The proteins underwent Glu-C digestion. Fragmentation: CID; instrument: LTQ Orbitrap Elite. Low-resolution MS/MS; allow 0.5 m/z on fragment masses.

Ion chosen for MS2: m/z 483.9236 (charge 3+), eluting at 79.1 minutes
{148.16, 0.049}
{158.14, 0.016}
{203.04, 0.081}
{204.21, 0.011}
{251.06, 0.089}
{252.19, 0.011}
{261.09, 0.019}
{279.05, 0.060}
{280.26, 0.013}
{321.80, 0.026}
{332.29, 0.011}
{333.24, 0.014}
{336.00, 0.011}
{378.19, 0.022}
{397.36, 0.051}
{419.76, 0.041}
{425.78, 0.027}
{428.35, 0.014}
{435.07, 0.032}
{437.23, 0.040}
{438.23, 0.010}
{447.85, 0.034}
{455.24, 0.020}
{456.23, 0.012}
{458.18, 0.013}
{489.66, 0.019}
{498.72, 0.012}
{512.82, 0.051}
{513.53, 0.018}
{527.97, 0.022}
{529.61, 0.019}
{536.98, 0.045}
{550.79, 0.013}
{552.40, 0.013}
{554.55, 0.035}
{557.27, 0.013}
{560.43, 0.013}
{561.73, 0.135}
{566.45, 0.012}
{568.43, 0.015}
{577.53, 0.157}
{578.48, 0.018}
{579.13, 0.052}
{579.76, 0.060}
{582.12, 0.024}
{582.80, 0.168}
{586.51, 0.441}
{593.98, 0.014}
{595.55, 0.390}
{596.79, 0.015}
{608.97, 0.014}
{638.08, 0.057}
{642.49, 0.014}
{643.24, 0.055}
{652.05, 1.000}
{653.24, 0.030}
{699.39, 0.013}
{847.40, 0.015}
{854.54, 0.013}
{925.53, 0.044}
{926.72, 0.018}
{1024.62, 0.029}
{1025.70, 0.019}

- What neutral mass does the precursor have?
  In daltons, 1448.749, from (m/z − 1.00728) × 3.

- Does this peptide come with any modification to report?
  No reportable modification.

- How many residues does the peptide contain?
  Length: 12 residues.

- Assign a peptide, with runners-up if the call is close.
  FMVAKRPFPDLE
Reliability: 0.99

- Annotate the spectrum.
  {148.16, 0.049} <y1>
{158.14, 0.016} <unassigned>
{203.04, 0.081} <unassigned>
{204.21, 0.011} <unassigned>
{251.06, 0.089} <a2>
{252.19, 0.011} <unassigned>
{261.09, 0.019} <unassigned>
{279.05, 0.060} <b2>
{280.26, 0.013} <unassigned>
{321.80, 0.026} <unassigned>
{332.29, 0.011} <unassigned>
{333.24, 0.014} <unassigned>
{336.00, 0.011} <unassigned>
{378.19, 0.022} <b3>
{397.36, 0.051} <unassigned>
{419.76, 0.041} <unassigned>
{425.78, 0.027} <unassigned>
{428.35, 0.014} <unassigned>
{435.07, 0.032} <unassigned>
{437.23, 0.040} <y7^2>
{438.23, 0.010} <unassigned>
{447.85, 0.034} <unassigned>
{455.24, 0.020} <y4-18>
{456.23, 0.012} <unassigned>
{458.18, 0.013} <unassigned>
{489.66, 0.019} <unassigned>
{498.72, 0.012} <unassigned>
{512.82, 0.051} <unassigned>
{513.53, 0.018} <unassigned>
{527.97, 0.022} <y9-18^2>
{529.61, 0.019} <unassigned>
{536.98, 0.045} <y9^2>
{550.79, 0.013} <unassigned>
{552.40, 0.013} <unassigned>
{554.55, 0.035} <unassigned>
{557.27, 0.013} <unassigned>
{560.43, 0.013} <unassigned>
{561.73, 0.135} <unassigned>
{566.45, 0.012} <unassigned>
{568.43, 0.015} <unassigned>
{577.53, 0.157} <b5 or y10-18^2>
{578.48, 0.018} <unassigned>
{579.13, 0.052} <unassigned>
{579.76, 0.060} <unassigned>
{582.12, 0.024} <unassigned>
{582.80, 0.168} <unassigned>
{586.51, 0.441} <y10^2>
{593.98, 0.014} <unassigned>
{595.55, 0.390} <b10^2>
{596.79, 0.015} <unassigned>
{608.97, 0.014} <unassigned>
{638.08, 0.057} <unassigned>
{642.49, 0.014} <unassigned>
{643.24, 0.055} <unassigned>
{652.05, 1.000} <y11^2 or b11^2>
{653.24, 0.030} <unassigned>
{699.39, 0.013} <unassigned>
{847.40, 0.015} <unassigned>
{854.54, 0.013} <unassigned>
{925.53, 0.044} <unassigned>
{926.72, 0.018} <unassigned>
{1024.62, 0.029} <unassigned>
{1025.70, 0.019} <unassigned>

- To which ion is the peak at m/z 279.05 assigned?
  The peak at m/z 279.05 is the ion b2, which here means the first 2 residues (FM), charge 1+.